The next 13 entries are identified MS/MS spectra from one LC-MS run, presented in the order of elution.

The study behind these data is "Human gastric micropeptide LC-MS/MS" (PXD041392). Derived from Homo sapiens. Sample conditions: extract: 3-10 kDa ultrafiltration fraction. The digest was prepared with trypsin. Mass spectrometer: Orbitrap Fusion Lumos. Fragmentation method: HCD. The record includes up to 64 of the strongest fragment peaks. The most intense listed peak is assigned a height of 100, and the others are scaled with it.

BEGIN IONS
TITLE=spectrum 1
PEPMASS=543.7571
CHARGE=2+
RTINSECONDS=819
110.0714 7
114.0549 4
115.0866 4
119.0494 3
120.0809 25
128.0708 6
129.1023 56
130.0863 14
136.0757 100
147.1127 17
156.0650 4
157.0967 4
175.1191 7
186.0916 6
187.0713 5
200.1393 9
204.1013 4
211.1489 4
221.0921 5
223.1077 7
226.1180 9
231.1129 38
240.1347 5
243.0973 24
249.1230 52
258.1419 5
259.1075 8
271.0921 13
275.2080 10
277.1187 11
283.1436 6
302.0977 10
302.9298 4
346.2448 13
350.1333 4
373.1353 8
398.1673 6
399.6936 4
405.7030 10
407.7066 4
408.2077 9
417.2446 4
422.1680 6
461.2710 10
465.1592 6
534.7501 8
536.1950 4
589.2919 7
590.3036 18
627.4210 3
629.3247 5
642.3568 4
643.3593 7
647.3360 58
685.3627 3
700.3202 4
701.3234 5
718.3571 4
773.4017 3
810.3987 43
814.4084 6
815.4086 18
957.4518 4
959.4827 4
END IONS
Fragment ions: 147.11: y1 +K; 275.21: y2 +K; 346.24: y3 +A; 461.27: y4 +D; 647.34: y6 +GE; 810.40: y7 +Y; 405.70: y7(2+); 277.12: b2 +EF; 129.10: y1-18; 130.09: y1-17; 629.32: y6-18; 259.11: b2-18; 422.17: b3-18; 249.12: a2; 534.75: p-18(2+); 187.07: int(GE); 200.14: int(AK); 221.09: int(YG); 302.10: int(GED); 350.13: int(YGE); 373.14: int(GEDA); 465.16: int(YGED); 120.08: Imm-F; 136.08: Imm-Y
Possible peptides:
1. EFYGEDAKK - 0.99

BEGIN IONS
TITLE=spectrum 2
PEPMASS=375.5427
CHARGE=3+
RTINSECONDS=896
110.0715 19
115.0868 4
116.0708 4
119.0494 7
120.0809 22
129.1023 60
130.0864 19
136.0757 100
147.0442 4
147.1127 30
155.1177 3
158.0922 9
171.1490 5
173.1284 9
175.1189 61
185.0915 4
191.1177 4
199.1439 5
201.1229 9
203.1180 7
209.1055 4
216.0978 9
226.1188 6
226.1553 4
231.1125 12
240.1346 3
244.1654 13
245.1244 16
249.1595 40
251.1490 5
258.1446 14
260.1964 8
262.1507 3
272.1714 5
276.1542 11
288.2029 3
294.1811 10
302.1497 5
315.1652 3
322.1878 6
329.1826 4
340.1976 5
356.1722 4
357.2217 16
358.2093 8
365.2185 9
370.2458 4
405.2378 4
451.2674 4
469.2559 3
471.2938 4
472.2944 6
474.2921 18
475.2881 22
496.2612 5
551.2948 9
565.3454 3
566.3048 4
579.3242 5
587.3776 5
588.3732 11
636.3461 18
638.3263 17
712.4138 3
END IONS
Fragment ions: 147.11: y1 +K; 294.18: y2 +F; 365.22: y3 +A; 496.26: y4 +M; 370.25: b3 +KIQ; 129.10: y1-18; 130.09: y1-17; 120.08: Imm-F
Possible peptides:
1. KIQASTMAFK - 0.90

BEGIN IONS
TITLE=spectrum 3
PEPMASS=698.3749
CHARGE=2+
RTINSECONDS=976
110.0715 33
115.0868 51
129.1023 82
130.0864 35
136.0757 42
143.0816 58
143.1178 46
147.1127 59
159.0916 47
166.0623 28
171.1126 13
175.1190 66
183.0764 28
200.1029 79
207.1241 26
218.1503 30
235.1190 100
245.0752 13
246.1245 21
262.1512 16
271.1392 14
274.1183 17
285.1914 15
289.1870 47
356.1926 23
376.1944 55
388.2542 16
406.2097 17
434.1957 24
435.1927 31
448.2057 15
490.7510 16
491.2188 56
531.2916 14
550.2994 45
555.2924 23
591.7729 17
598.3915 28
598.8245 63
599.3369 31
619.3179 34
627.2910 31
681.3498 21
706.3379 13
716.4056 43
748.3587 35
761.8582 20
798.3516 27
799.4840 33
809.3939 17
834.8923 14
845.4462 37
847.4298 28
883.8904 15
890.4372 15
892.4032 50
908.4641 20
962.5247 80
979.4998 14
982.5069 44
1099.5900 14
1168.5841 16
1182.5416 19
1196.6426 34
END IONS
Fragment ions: 147.11: y1 +K; 218.15: y2 +A; 289.19: y3 +A; 388.25: y4 +V; 598.39: y6 +PL; 962.52: y9 +YSN; 1099.59: y10 +H; 550.30: y10(2+); 1196.64: y11 +P; 598.82: y11(2+); 200.10: b2 +AQ; 798.35: b7; 448.21: b8(2+) +P; 129.10: y1-18; 130.09: y1-17; 183.08: b2-17; 110.07: Imm-H; 136.08: Imm-Y
Possible peptides:
1. AQPHYSNPLVAAK - 0.99
Likely also present: AAGIDEQENWHEGKENIR/3 at m/z 699.33, with 143.08: b2; 175.12: y1; 531.29: y4; 716.41: y6; 845.45: y7; 982.51: y8; 1168.58: y9

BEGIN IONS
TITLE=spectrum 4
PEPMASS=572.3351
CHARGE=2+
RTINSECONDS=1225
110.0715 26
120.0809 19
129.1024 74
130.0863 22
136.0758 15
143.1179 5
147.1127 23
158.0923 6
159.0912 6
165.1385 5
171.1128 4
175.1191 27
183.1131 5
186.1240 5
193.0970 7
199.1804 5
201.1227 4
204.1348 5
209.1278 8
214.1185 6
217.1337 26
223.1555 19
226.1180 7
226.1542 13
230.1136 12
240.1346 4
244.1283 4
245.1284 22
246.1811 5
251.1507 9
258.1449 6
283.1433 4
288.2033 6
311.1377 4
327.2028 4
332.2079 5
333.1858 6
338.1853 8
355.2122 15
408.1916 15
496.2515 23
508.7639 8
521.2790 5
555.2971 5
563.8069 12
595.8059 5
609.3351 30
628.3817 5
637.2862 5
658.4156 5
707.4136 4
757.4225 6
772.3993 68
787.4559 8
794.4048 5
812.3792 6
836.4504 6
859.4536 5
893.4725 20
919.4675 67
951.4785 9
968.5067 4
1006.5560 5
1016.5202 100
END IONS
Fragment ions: 147.11: y1 +K; 246.18: y2 +V; 658.42: y6; 787.46: y7 +E; 129.10: y1-18; 130.09: y1-17; 201.12: a2
Possible peptides:
1. LDKELDLAVK - 0.90

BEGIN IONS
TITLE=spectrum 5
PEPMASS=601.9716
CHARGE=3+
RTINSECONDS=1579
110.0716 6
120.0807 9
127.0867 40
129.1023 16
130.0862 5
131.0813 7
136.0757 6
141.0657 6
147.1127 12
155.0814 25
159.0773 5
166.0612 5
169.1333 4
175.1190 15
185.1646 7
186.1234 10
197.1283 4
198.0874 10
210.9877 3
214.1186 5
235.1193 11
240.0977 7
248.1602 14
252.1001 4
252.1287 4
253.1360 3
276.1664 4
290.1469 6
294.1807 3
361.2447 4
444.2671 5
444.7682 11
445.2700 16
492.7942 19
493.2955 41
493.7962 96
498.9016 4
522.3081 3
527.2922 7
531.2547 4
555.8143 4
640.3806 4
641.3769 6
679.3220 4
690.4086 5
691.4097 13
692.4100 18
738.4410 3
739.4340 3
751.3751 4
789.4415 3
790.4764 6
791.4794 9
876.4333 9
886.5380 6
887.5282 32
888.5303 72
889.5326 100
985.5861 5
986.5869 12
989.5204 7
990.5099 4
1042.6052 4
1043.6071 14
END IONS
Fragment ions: 175.12: y1 +R; 290.15: y2 +D; 751.38: y6; 679.32: y12(2+); 498.90: y13(3+) +H; 531.25: y14(3+) +P; 185.16: a2; 110.07: Imm-H; 120.08: Imm-F
Possible peptides:
1. VIPHFTATADAFKDDR - 0.90

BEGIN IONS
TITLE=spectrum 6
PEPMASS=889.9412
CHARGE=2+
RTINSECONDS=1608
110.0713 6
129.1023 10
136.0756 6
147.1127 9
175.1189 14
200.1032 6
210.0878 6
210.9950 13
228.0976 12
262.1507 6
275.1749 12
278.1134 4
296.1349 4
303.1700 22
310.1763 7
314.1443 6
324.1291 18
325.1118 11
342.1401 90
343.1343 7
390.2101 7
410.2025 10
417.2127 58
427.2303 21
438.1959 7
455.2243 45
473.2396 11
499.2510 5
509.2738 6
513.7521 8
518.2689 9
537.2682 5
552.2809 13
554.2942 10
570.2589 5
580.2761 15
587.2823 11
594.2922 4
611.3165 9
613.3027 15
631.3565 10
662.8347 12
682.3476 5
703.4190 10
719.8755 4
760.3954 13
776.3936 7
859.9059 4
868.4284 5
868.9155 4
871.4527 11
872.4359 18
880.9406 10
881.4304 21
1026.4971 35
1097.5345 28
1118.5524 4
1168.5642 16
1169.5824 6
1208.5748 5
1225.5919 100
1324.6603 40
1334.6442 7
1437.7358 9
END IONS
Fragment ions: 175.12: y1 +R; 390.21: y3 +SQ; 518.27: y4 +Q; 631.36: y5 +L; 760.40: y6 +E; 880.94: p-18(2+); 881.43: p-17(2+)
Possible peptides:
1. KGSPSAQSFEELQSQR - 0.90

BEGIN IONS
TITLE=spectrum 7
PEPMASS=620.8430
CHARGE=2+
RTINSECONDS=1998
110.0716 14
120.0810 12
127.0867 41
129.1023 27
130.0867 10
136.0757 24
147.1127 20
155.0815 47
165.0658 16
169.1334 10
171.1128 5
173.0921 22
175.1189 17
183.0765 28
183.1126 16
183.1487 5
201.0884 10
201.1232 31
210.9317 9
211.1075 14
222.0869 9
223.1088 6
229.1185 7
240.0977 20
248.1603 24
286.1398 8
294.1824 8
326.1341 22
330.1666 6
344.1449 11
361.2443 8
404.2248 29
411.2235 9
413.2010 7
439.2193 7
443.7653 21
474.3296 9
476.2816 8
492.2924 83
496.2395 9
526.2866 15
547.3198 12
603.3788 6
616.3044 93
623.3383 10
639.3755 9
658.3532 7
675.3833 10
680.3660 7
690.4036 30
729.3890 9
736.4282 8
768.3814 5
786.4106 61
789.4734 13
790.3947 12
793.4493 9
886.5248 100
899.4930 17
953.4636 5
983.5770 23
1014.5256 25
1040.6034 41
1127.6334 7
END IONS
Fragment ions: 175.12: y1 +R; 789.47: y7; 886.52: y8 +P; 443.77: y8(2+); 983.58: y9 +P; 492.29: y9(2+); 240.10: b2-18; 120.08: Imm-F
Possible peptides:
1. QEPPFPLGVTR - 0.90

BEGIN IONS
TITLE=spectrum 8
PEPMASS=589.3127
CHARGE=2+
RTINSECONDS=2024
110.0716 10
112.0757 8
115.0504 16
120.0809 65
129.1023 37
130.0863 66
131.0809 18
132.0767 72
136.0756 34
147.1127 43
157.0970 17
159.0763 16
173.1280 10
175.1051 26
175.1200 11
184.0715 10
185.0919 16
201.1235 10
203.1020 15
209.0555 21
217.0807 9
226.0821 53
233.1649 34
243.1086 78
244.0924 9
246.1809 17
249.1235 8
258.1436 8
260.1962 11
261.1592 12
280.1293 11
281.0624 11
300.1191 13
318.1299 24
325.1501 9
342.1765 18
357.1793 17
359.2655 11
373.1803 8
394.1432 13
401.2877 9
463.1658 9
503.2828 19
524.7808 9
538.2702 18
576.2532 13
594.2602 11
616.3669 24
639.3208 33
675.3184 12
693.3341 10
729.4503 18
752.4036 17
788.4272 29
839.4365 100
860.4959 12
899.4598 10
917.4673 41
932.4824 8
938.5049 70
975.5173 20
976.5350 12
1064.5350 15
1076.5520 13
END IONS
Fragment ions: 147.11: y1 +K; 260.20: y2 +I; 503.28: y4 +NE; 616.37: y5 +L; 729.45: y6 +I; 860.50: y7 +M; 975.52: y8 +D; 203.10: b2 +TT; 318.13: b3 +D; 129.10: y1-18; 130.09: y1-17; 185.09: b2-18; 300.12: b3-18; 175.11: a2; 357.18: int(LNE)
Possible peptides:
1. TTDMILNEIK - 0.99

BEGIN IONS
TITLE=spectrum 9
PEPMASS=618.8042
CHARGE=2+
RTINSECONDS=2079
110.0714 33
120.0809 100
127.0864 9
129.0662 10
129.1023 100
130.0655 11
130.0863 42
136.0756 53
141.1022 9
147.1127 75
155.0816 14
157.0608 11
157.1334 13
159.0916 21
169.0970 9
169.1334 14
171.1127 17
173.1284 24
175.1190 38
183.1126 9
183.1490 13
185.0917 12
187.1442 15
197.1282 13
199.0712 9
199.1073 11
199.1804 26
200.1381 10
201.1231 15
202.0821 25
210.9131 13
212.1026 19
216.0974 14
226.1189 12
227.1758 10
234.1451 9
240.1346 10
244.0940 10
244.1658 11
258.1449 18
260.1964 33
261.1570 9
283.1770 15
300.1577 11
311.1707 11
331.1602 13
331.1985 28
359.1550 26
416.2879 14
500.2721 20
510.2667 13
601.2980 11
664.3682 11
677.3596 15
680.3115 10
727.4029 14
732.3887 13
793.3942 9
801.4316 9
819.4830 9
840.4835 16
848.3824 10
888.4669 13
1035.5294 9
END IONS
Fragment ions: 147.11: y1 +K; 664.37: y5; 793.39: y6 +E; 848.38: b7; 129.10: y1-18; 130.09: y1-17; 258.14: y2-18; 500.27: y4-17; 201.12: a2; 120.08: Imm-F
Possible peptides:
1. DLQSEFQLEK - 0.90

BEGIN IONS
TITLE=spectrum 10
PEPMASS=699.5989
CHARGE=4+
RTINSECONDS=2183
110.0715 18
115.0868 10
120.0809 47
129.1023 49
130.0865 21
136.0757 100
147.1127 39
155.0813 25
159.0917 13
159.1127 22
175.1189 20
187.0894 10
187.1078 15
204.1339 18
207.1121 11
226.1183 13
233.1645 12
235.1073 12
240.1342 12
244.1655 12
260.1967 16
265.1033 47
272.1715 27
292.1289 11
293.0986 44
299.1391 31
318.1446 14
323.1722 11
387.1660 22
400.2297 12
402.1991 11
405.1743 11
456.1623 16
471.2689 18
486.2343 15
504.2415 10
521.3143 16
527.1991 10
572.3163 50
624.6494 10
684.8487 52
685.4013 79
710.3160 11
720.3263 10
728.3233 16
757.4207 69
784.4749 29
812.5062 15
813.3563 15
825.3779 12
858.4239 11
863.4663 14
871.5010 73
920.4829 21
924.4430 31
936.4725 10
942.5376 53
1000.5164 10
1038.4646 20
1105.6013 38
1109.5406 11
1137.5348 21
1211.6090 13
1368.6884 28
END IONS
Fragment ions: 147.11: y1 +K; 204.13: y2 +G; 863.47: y8; 1000.52: y9 +H; 1368.69: y13; 684.85: y13(2+); 936.47: y18(2+); 624.65: y18(3+); 728.32: b6; 825.38: b7 +P; 924.44: b8 +V; 129.10: y1-18; 130.09: y1-17; 187.11: y2-17; 710.32: b6-18; 299.14: a2; 240.13: int(PAA); 318.14: int(PGY); 402.20: int(GTKD); 405.17: int(PGYS); 504.24: int(PGYSV); 110.07: Imm-H; 136.08: Imm-Y; 159.09: Imm-W
Possible peptides:
1. YYGTKDPVPGYSVPAAEHSTITAWGK - 0.90

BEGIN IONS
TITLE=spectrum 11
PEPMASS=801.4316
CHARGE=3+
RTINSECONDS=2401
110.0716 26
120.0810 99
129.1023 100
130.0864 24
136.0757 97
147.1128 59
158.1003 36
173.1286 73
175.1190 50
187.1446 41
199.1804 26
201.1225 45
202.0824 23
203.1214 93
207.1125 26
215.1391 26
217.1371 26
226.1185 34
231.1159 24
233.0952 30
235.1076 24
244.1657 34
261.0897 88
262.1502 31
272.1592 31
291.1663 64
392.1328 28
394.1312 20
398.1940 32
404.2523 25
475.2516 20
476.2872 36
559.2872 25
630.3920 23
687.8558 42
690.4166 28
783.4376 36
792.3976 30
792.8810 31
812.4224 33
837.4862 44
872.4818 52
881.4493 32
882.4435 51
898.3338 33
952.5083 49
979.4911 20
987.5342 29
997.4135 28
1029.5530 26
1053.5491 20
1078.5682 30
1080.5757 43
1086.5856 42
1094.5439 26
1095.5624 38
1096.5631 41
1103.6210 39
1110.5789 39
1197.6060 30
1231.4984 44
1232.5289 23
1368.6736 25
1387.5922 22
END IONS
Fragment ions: 147.11: y1 +K; 630.39: y5; 987.53: y8 +EID; 872.48: y15(2+); 1029.55: y18(2+) +SNL; 1086.59: y19(2+) +N; 231.12: b2 +MV; 129.10: y1-18; 130.09: y1-17; 203.12: a2
Possible peptides:
1. MVNSNLASVEELKEIDVEVRK - 0.90

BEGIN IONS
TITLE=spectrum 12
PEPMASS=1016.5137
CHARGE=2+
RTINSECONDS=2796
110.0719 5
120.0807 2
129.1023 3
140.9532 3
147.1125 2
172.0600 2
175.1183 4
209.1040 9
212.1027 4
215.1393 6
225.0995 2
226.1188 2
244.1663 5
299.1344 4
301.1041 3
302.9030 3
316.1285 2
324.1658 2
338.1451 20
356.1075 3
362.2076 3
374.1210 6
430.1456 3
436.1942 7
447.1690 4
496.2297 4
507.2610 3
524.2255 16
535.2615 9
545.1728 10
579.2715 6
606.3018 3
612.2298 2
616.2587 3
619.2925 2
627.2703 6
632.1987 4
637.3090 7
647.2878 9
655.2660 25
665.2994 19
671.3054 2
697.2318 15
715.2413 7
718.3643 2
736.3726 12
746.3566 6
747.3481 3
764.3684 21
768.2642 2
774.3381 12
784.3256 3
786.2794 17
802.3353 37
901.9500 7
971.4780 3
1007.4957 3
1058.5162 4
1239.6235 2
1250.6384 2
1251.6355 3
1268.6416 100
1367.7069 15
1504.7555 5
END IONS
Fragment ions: 175.12: y1 +R; 971.48: y8; 1268.64: y11 +PLS; 1367.71: y12 +V; 1504.76: y13 +H; 901.95: y16(2+) +PNS; 665.30: b7; 764.37: b8 +V; 1250.64: y11-18; 212.10: b3-18; 647.29: b7-18; 746.36: b8-18; 747.35: b8-17; 637.31: a7; 736.37: a8; 1007.50: p-18(2+); 225.10: int(SH); 299.13: int(PNS); 324.17: int(SHV); 436.19: int(PNSH); 535.26: int(PNSHV); 110.07: Imm-H; 120.08: Imm-F; 1251.64: y11-18+i
Possible peptides:
1. ASAPNSHVPLSSAFFASWR - 0.90

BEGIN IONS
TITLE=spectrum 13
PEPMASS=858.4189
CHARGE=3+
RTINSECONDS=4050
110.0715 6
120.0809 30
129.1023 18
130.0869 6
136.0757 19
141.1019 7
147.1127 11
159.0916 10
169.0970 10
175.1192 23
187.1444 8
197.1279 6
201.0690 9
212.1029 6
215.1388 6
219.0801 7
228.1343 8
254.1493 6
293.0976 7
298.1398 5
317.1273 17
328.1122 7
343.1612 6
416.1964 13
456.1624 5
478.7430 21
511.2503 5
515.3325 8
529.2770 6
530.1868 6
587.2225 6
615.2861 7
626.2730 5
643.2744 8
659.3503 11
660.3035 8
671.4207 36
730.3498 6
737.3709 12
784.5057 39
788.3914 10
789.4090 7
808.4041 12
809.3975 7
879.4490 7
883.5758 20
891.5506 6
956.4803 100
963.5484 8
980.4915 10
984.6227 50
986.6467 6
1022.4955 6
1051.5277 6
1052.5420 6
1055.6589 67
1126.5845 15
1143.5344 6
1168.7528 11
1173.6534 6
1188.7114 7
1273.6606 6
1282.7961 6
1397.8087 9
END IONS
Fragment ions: 175.12: y1 +R; 659.35: y6; 788.39: y7 +E; 956.48: y9 +PA; 478.74: y9(2+); 1126.58: y11 +GL; 1273.66: y12 +F; 317.13: b3 +GMQ; 416.20: b4 +V; 529.28: b5 +I; 1052.54: y10-17; 298.14: int(PAE); 120.08: Imm-F; 159.09: Imm-W
Possible peptides:
1. GMQVINPMGWDAFGLPAENAAVER - 0.90